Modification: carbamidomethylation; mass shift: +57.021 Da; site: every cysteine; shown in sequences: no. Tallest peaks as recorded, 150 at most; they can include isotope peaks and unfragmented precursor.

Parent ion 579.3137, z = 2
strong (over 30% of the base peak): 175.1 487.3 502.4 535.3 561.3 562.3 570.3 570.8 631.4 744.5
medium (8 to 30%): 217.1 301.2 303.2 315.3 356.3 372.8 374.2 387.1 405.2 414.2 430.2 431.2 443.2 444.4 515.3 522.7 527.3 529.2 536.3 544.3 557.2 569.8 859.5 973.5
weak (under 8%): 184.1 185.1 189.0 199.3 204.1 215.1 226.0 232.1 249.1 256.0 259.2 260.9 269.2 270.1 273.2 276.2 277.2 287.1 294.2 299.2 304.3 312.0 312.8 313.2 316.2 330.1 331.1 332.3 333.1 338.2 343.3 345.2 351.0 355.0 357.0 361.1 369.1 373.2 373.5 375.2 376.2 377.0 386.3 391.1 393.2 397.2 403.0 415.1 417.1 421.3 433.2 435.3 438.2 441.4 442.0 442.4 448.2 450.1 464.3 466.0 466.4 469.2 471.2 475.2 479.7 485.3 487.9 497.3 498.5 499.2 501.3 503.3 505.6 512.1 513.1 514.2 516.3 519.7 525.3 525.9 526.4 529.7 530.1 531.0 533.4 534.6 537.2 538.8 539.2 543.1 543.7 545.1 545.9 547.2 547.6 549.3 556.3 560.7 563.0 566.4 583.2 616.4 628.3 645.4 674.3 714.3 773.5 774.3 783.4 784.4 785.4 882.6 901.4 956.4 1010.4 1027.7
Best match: IANDIEAQKR [99%]
Formula: C48H84N16O17 | Calculated mass: 1156.6200 Da | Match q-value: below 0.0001 | From protein: Uncharacterized protein (AB1Y20_013463, A0AB34IIB7) | Protein's organism: Prymnesium parvum | Neutral mass: 1156.613 Da
Peak assignments:
175.1,y1
303.2,y2
502.4,y4
631.4,y5
744.5,y6
372.8,y6^2
859.5,y7
430.2,y7^2
973.5,y8
487.3,y8^2
522.7,y9^2
185.1,b2
299.2,b3
414.2,b4
527.3,b5
485.3,y4-NH3
397.2,b4-NH3
570.3,p-H2O^2
415.1,b4 13C
503.3,y4 13C

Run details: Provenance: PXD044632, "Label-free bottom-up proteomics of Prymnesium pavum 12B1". Sampled organism(s): Prymnesium parvum. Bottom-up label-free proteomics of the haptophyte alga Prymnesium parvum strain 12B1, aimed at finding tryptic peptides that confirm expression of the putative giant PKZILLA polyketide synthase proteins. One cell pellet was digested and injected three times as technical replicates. Recorded for this sample: strain: 12B1; material: lyophilized cell pellet; extract: tryptic peptides (urea/SDS lysate). The proteins had been digested by trypsin. Spectra were recorded on Orbitrap Fusion using CID fragmentation. Fragment masses are of low resolution, good to about 0.5 m/z.